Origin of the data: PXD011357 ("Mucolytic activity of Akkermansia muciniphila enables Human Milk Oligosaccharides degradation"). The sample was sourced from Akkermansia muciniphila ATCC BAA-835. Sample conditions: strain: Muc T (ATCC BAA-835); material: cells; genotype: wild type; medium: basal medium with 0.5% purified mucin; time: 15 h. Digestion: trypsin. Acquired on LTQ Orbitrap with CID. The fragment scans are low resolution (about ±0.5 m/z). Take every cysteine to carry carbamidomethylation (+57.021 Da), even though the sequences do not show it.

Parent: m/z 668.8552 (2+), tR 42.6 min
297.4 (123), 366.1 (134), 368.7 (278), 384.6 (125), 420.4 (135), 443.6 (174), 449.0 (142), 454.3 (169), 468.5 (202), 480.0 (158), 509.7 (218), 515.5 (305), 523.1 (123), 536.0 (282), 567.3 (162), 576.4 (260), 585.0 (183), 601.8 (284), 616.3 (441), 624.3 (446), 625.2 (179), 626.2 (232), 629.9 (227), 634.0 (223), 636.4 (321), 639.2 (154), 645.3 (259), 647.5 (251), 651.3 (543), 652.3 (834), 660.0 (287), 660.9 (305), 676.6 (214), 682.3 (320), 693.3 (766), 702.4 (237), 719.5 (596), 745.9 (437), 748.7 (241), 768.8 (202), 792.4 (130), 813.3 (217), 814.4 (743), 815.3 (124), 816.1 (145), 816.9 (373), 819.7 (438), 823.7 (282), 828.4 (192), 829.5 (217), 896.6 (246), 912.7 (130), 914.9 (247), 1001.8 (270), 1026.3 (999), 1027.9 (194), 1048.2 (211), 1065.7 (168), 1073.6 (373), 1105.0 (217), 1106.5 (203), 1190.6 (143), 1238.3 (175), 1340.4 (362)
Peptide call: FYSFVGLNYVK (confidence 0.98)
Molecular formula: C67H93N13O16
Share of listed intensity explained: 24%
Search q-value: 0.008
Protein: Verru_Chthon cassette protein A (Amuc_0172, B2ULX2)
Protein positions: 431-441
Organism: Akkermansia muciniphila
Neutral mass: 1335.696 Da
Order taken from the database: F1-Y2, S3-F4, N8-V10
Annotated peaks:
y4 523.1
b5-H2O 626.2
y5 636.4
parent-H2O++ 660.0
y6 693.3
y7 792.4
b7 814.4
b7 isotope 815.3
y9 1026.3
b9-H2O 1073.6
b10 1190.6